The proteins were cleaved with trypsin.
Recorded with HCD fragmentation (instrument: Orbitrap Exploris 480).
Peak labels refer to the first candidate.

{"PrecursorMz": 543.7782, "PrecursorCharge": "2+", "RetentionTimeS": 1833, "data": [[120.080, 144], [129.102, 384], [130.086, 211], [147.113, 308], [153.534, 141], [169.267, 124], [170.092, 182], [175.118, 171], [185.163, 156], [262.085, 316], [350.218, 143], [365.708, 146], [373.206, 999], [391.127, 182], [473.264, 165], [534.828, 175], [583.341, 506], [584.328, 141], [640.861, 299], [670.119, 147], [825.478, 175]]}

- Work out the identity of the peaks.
  147.11 y1 | 373.21 y3 | 583.34 y5 | 825.48 y7 | 262.09 b2 | 391.13 b3 | 129.10 y1-H2O | 130.09 y1-NH3

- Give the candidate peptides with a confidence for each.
  NM(+15.99)ELPIPEK
How sure: 99%

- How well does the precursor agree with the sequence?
  Calculated m/z 543.7786 implies an error of -0.8 ppm.